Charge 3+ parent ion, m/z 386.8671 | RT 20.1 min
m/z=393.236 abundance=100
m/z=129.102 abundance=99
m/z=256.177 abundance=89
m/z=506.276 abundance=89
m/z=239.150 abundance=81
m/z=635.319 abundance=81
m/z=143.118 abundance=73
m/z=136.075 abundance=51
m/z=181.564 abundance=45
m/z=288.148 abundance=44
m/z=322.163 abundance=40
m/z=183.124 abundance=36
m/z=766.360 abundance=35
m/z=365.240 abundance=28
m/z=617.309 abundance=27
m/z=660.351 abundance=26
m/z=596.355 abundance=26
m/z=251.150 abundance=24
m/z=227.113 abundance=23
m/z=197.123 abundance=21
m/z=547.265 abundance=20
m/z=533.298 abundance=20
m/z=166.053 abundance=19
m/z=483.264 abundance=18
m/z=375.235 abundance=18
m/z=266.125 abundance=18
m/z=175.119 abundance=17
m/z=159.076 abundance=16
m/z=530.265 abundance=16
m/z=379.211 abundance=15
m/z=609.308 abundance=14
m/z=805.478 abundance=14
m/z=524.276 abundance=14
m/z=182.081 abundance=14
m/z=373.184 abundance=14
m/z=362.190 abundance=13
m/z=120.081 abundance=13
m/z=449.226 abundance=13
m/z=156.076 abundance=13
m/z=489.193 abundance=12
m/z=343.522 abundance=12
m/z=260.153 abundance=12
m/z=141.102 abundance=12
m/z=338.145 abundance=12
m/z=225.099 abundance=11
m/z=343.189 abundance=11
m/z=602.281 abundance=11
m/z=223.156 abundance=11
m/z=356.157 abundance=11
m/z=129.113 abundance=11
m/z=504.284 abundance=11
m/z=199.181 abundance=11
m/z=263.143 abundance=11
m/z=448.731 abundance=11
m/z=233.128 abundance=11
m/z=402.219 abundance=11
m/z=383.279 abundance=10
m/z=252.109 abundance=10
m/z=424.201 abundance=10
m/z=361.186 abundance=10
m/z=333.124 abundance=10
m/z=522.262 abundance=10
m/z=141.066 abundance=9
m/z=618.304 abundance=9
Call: VRHMESRIM
Posterior probability: 0.99
Error: -0.3 ppm; Share of listed intensity explained: 41%; Protein match: Protein NipSnap homolog 1 (NIPSNAP1, Q9BPW8); Residues: 267-275; Precursor neutral mass: 1157.579 Da
What each peak is: b2-NH3++ 120.081 | imm(R) 129.113 | b3++ 197.123 | b2-NH3+ 239.150 | b2+ 256.177 | y2+ 263.143 | a3+ 365.240 | int ESR 373.184 | b3+ 393.236 | y3-NH3+ 402.219 | b7++ 448.731 | y4+ 506.276 | b4+ 524.276 | y8++ 530.265 | y5-H2O+ 617.309 | y5+ 635.319 | y6+ 766.360

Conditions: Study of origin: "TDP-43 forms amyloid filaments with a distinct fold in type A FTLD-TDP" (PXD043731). The sample derives from Homo sapiens. Sarkosyl-insoluble, pronase-treated TDP-43 filaments dissolved in HFIP, reduced, alkylated, chymotrypsin-digested, STAGE-tip fractionated; nanoLC C18 (HSS T3) on Orbitrap Eclipse, DDA HCD MS2. Proteolysis was carried out with chymotrypsin. Spectra from Orbitrap Eclipse, fragmentation method HCD.